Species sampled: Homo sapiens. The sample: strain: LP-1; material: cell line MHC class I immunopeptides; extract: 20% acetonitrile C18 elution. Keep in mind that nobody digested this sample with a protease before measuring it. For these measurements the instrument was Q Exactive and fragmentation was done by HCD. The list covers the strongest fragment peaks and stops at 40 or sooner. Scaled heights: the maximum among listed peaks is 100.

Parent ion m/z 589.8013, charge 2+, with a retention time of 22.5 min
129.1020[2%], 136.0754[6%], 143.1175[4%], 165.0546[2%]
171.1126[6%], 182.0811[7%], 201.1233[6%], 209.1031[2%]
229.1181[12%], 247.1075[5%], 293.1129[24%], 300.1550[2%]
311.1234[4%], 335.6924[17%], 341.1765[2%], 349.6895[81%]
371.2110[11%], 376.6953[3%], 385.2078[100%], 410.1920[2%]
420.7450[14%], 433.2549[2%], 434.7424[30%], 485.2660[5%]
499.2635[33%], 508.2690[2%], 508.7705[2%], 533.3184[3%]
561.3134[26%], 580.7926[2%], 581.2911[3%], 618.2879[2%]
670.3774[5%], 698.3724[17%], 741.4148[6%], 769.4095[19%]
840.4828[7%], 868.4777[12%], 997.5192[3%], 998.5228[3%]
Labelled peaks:
ion	m/z
y1	182.0811
y2	311.1234
y3	410.1920
y5	618.2879
b3	433.2549
b4	561.3134
b5	698.3724
b5^2	349.6895
b6	769.4095
b6^2	385.2078
b7	868.4777
b7^2	434.7424
b8	997.5192
b8^2	499.2635
y2-18	293.1129
b5-17^2	341.1765
b6-17^2	376.6953
a4	533.3184
a5	670.3774
a6	741.4148
a7	840.4828
precursor-18^2	580.7926
precursor-17^2	581.2911
internal AV-28	143.1175
internal AV	171.1126
internal VE-28	201.1233
internal HA	209.1031
internal VE	229.1181
internal AVE	300.1550
imm. Y	136.0754
b8 13C	998.5228
Top hit: RLYQHAVEY, probability 99%
Modifications: none
Chemical formula: C54H79N15O15
Matched intensity: 88%
Neutral mass: 1177.588 Da
Order taken from the database: R1-Y3